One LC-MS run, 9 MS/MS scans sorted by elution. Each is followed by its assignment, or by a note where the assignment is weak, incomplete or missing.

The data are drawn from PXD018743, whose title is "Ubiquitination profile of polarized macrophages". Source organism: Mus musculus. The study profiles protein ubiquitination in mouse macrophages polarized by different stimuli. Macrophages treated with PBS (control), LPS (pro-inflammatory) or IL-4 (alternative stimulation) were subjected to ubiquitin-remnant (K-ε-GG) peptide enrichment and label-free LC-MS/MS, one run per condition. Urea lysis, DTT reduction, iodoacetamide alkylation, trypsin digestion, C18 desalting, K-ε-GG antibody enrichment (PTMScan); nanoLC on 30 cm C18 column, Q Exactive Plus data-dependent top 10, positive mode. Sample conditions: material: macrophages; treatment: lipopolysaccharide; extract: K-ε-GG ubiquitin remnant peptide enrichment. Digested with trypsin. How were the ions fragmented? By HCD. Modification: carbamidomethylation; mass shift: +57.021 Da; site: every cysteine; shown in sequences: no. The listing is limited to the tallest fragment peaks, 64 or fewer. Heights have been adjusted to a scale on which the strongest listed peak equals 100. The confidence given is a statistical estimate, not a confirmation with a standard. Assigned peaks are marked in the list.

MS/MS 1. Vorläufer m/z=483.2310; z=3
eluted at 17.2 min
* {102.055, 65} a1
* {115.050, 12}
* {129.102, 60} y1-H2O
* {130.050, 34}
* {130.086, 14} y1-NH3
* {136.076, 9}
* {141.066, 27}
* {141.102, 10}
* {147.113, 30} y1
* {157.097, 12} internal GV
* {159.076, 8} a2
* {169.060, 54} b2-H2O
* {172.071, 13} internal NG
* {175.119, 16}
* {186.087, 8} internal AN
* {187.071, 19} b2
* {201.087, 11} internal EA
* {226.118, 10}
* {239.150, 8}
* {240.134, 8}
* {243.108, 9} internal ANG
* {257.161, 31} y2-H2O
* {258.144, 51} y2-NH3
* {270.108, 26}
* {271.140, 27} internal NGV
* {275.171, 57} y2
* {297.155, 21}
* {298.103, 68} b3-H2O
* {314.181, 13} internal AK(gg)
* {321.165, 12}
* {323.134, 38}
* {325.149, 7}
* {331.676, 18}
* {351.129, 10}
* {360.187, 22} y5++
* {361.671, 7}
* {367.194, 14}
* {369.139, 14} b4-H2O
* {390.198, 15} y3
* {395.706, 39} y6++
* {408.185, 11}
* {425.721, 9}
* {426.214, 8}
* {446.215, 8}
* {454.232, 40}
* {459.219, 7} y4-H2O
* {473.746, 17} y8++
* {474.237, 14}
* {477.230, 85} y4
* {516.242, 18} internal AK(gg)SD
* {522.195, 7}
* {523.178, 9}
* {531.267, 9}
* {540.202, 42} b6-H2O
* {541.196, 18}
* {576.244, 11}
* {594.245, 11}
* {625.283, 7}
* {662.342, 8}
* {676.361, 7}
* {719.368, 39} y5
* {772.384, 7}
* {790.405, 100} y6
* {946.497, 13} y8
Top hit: EGEANGVAK(gg)SDQK at M+1
Confidence: 0.90
Next best: EGEAN(deam)GVAK(gg)SDQK - 0.05
PTMs: a diglycine remnant of ubiquitin on K9
Intensity explained: 67%
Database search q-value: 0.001
Protein: Signal transducer and activator of transcription 1 (Stat1, P42225)

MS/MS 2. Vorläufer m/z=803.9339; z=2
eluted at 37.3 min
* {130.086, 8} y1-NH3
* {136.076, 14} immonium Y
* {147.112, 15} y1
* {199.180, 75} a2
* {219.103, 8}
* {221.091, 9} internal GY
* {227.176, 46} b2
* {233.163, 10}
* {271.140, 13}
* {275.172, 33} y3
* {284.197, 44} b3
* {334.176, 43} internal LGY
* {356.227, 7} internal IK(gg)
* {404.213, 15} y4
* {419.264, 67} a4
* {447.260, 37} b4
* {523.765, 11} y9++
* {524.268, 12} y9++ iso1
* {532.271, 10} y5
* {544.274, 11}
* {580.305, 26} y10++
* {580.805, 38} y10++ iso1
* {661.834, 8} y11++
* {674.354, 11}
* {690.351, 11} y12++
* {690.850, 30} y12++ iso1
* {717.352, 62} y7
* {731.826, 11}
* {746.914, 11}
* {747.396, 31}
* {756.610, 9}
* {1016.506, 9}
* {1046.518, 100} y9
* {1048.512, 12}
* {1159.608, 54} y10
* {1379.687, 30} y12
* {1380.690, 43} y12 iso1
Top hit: ILGYIK(gg)SGQQEGAK at M+1
Confidence: 0.99
PTMs: a diglycine remnant of ubiquitin on K6
Intensity explained: 86%
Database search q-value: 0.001
Protein: Aldehyde dehydrogenase, mitochondrial (Aldh2, P47738)

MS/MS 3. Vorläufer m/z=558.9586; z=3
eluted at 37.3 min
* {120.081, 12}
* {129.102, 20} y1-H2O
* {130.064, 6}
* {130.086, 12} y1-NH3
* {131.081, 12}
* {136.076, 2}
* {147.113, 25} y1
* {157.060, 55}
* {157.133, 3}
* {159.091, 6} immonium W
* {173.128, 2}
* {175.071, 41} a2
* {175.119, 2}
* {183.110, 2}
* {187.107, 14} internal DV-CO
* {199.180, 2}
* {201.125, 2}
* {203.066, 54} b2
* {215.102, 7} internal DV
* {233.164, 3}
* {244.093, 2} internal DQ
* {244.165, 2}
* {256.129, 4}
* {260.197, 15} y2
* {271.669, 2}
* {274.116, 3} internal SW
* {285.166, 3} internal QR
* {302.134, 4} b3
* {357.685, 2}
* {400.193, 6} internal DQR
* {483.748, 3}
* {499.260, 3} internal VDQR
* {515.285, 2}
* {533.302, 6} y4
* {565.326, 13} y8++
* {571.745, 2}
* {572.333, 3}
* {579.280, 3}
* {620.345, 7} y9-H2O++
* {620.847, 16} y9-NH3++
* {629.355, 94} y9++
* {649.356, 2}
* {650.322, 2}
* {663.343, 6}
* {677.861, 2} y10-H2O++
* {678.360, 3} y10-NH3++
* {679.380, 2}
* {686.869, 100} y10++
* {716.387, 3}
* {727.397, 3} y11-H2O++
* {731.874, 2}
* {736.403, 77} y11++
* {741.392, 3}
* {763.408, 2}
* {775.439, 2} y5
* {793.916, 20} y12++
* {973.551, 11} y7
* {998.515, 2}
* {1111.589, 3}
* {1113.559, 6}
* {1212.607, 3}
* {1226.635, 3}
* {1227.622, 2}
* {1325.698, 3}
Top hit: SDVDQRPTK(gg)SWLK at M+1
Confidence: 0.99
PTMs: a diglycine remnant of ubiquitin on K9
Intensity explained: 77%
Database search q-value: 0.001

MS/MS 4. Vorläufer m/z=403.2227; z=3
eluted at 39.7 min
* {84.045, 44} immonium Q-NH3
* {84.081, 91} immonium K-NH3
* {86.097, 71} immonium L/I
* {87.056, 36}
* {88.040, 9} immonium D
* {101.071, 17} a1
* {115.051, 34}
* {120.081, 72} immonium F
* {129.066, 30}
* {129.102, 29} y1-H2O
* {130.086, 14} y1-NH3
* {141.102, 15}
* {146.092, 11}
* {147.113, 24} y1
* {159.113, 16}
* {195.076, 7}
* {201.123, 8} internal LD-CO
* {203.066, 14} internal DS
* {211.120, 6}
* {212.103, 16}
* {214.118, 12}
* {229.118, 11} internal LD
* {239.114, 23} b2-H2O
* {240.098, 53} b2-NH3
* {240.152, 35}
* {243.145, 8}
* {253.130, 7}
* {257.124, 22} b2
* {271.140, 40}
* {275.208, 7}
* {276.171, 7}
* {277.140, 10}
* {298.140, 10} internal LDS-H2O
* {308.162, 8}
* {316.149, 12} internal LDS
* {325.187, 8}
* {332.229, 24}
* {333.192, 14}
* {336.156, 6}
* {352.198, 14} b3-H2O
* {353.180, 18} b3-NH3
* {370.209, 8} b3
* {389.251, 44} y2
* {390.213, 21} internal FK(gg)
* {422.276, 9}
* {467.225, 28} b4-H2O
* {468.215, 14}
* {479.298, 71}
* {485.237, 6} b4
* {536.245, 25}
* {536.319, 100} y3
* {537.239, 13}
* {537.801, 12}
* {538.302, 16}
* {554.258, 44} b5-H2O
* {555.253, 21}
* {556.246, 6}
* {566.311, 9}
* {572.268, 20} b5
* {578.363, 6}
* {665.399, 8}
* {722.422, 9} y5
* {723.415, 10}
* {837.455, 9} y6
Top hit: QQLDSVFK(gg)K at M+1
Confidence: 0.99
PTMs: a diglycine remnant of ubiquitin on K8
Intensity explained: 59%
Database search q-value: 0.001

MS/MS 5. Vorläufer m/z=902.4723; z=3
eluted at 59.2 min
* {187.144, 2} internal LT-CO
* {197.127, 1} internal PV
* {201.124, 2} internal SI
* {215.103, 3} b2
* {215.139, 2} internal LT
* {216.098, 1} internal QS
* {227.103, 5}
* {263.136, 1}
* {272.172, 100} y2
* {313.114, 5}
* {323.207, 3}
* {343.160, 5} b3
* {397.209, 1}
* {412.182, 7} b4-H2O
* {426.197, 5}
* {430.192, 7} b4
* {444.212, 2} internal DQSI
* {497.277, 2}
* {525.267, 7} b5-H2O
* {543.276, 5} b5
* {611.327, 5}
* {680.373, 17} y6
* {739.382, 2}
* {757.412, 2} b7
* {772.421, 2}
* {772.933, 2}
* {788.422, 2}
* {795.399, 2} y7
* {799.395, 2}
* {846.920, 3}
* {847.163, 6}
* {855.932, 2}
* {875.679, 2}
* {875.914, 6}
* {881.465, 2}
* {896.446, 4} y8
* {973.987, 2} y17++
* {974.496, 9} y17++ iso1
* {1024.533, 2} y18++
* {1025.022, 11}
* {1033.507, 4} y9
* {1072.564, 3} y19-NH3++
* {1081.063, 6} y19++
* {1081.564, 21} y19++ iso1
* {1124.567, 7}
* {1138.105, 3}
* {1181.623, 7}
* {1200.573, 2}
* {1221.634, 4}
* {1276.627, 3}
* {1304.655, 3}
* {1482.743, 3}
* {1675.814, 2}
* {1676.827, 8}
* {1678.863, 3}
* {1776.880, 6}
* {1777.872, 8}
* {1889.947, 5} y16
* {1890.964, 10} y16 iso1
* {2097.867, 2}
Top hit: VDQSILTGESVSVIK(gg)HTDPVPDPR at M+2
Confidence: 0.99
PTMs: a diglycine remnant of ubiquitin on K15
Intensity explained: 65%
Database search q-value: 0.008

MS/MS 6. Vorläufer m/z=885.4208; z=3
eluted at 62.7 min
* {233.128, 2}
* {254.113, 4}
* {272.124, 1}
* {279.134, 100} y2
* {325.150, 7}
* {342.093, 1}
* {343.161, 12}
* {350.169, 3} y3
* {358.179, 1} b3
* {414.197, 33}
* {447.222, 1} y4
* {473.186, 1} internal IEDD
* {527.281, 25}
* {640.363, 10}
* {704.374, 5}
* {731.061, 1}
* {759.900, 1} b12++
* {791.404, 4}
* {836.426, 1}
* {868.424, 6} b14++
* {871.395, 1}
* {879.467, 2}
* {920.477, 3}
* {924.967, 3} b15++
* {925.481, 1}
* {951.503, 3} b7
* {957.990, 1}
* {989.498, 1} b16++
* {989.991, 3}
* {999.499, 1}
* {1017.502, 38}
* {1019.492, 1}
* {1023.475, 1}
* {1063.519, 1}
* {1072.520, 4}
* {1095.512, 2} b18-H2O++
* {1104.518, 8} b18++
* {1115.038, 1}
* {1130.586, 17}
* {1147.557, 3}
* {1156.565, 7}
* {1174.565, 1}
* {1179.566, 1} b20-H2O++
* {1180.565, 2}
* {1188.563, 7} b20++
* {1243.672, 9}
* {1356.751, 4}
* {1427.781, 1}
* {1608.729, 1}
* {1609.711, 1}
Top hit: M(ox)PLK(gg)TLHPLLEDGCIEDDPAPY
Confidence: 0.90
PTMs: oxidation on M1 and a diglycine remnant of ubiquitin on K4
Intensity explained: 40%
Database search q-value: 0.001
Protein: E3 ubiquitin-protein ligase RNF213 (Rnf213, E9Q555)

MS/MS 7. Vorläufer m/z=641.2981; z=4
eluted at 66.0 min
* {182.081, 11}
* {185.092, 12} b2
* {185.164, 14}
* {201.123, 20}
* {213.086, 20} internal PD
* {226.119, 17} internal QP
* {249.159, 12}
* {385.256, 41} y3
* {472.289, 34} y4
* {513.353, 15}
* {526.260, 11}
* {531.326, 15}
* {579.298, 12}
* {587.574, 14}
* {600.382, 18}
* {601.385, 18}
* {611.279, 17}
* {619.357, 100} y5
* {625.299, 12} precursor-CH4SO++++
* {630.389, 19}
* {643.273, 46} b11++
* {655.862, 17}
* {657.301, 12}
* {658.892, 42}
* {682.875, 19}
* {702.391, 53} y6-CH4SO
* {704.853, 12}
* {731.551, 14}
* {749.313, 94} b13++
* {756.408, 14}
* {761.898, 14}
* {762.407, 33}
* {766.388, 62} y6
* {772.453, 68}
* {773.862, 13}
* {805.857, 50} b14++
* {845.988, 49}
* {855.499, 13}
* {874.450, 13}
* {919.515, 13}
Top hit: SPFHSM(diox)LHMGQPDLWM(ox)FSPIR
Confidence: 0.20
Next best: SPFHSMLHM(diox)GQPDLWM(ox)FSPIR - 0.20; other - 0.60

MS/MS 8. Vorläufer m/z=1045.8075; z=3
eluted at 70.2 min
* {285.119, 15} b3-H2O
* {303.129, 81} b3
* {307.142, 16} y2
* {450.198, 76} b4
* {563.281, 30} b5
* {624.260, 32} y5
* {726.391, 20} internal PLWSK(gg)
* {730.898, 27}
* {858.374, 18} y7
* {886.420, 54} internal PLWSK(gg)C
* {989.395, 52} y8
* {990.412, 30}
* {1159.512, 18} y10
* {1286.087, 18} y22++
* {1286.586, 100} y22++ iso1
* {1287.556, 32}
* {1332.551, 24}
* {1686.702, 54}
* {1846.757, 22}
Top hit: SSQFLPLWSK(gg)CPEGAGDAVMYASTECK at M+2
Confidence: 0.90
PTMs: a diglycine remnant of ubiquitin on K10
Intensity explained: 74%
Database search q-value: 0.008
Protein: Kelch-like ECH-associated protein 1 (Keap1, Q9Z2X8)

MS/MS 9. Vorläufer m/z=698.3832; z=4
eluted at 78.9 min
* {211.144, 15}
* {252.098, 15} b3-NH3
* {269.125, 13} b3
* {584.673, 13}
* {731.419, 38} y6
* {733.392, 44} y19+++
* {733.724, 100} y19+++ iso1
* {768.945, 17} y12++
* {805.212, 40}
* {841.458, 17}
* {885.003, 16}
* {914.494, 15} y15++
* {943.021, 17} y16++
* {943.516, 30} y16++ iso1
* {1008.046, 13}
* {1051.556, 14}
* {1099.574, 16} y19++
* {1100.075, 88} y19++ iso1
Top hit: NGPLPIPSEGSGFTK(gg)LHLVESLLNR at M+1
Confidence: 0.80
Next best: other - 0.20